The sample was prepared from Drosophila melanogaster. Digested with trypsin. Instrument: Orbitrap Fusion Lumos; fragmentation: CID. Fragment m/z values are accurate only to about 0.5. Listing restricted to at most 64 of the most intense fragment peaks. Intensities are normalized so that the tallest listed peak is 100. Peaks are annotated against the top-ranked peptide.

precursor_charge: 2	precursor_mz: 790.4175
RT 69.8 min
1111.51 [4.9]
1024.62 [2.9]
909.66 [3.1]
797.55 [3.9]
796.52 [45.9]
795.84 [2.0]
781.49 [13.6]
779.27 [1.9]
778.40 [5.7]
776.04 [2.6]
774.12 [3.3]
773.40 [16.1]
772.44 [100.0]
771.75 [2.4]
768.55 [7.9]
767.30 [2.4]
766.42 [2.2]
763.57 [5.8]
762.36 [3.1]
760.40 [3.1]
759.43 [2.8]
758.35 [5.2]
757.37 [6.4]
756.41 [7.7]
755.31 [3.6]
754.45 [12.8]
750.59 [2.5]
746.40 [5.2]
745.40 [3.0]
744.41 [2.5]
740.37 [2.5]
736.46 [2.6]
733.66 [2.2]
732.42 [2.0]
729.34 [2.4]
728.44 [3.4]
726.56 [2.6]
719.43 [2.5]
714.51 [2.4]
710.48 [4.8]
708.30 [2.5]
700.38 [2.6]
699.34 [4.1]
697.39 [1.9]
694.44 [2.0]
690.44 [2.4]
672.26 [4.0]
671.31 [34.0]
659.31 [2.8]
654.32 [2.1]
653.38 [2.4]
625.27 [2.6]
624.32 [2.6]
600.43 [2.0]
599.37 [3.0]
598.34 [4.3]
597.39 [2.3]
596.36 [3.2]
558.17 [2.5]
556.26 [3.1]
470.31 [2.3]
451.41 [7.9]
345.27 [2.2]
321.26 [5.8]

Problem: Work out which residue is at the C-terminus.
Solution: Lysine, K.

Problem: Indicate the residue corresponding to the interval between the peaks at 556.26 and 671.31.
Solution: They sit 115.05 apart, and that matches aspartate (D) (residue mass 115.03).

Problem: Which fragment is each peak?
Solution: y1 451.41 | b5 556.26 | y2 598.34 | b6-H2O 653.38 | b6 671.31 | b6 isotope 672.26 | y3 699.34 | b7-H2O 766.42 | b7-NH3 767.30 | precursor-H2O++ 781.49 | y4 796.52 | y4 isotope 797.55 | y5 909.66 | y6 1024.62 | b10-H2O 1111.51

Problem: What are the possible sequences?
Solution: (ac)-AQEGQDIPTFK(tmtpro) (confidence 0.99)

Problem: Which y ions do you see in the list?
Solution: y1, y2, y3, y4, y5 and y6.